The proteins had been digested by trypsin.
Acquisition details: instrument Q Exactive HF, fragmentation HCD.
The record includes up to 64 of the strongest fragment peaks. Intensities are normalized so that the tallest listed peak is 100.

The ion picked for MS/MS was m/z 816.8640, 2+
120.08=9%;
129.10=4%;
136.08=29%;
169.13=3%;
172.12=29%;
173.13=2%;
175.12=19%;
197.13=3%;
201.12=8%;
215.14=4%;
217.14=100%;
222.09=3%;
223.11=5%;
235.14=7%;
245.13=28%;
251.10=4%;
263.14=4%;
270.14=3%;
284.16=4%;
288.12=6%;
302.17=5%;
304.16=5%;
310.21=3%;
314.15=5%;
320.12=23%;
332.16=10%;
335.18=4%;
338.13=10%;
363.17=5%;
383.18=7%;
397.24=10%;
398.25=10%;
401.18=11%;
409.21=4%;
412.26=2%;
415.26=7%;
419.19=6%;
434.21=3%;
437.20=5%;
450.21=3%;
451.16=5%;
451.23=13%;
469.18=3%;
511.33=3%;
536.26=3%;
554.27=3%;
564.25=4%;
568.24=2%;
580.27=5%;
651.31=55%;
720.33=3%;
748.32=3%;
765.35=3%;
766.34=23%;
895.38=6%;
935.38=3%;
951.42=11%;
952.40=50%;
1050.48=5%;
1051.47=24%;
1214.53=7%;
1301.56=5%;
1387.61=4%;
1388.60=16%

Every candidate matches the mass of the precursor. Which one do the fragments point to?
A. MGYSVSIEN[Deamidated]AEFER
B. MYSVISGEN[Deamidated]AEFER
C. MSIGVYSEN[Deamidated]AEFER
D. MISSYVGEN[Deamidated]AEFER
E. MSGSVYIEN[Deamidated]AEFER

D = MISSYVGEN[Deamidated]AEFER.

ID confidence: 0.99
Marked peaks:
  175.12 y1
  304.16 y2
  451.23 y3
  580.27 y4
  651.31 y5
  766.34 y6
  895.38 y7
  952.40 y8
  1051.47 y9
  1214.53 y10
  1301.56 y11
  1388.60 y12
  245.13 b2
  332.16 b3
  419.19 b4
  434.21 y3-17
  748.32 y6-18
  935.38 y8-17
  314.15 b3-18
  401.18 b4-18
  564.25 b5-18
  217.14 a2
  173.13 internal-IS-28
  201.12 internal-IS
  223.11 internal-SY-28
  235.14 internal-YV-28
  251.10 internal-SY
  263.14 internal-YV
  320.12 internal-SSY-18
  338.13 internal-SSY
  437.20 internal-SSYV
  120.08 imm F
  136.08 imm Y